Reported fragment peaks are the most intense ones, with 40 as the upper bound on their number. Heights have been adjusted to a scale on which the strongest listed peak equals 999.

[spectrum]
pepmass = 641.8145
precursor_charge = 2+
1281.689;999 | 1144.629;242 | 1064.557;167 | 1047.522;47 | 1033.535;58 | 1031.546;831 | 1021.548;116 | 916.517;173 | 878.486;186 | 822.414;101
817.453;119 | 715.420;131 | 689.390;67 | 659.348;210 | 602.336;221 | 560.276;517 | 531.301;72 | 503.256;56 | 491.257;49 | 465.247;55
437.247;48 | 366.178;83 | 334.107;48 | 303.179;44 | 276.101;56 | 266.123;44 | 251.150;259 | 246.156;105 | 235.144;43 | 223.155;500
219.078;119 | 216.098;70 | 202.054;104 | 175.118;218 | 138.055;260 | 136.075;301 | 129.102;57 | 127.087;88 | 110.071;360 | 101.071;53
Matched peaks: 136.075 (immonium Y), 175.118 (y1), 219.078 (b2), 246.156 (y2), 276.101 (b3), 303.179 (y3), 334.107 (internal M[+15.9949]GE), 531.301 (y5), 602.336 (y6), 715.420 (y7), 878.486 (y8), 1047.522 (y10-17), 1064.557 (y10)
Match: AM[+15.9949]GEYLAGK[+43.0058]GAR
Posterior probability: 85%
Not ruled out: none of these (15%)
PTMs: oxidation on M2 and carbamylation on K9; Elemental formula: C53H87N17O18S; Theoretical neutral mass: 1281.6136 Da; Bonds covered: 9 of 11; Order taken from the database: A1-M2, G8-K9

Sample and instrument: Material from Pseudomonas aeruginosa BWHPSA046 was analysed. The protease used was trypsin. Measurements were performed with Q Exactive Plus as the instrument. Note that fragments of known charge are reported as if singly charged.